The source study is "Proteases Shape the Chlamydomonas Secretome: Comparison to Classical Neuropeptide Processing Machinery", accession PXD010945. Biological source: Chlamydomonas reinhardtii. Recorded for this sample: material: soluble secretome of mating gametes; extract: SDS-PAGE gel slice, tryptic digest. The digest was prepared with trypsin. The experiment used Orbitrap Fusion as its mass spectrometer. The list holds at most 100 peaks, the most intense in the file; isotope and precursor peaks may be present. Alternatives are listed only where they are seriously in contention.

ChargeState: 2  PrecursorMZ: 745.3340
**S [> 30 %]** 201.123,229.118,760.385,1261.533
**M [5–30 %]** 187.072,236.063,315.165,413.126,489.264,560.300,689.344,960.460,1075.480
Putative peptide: VEGEDAEAEAGVEGK
How sure: 0.99
Modifications: none
Calculated monoisotopic mass: 1488.6580 Da
Mass error: -3.1 ppm
Intensity explained: 94%
Cleavages seen: 7 of 14
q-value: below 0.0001
Source protein: DUF7798 domain-containing protein (CHLRE_06g302850v5, A0A2K3DR72)
Protein positions: 782-796
Neutral mass: 1488.653 Da
Interpreted peaks: 201.123 -> a2, 229.118 -> b2, 1261.533 -> y13, 760.385 -> y8, 689.344 -> y7, 960.460 -> y10, 560.300 -> y6, 1075.480 -> y11, 315.165 -> y3-H2O, 489.264 -> y5, 187.072 -> internal-EG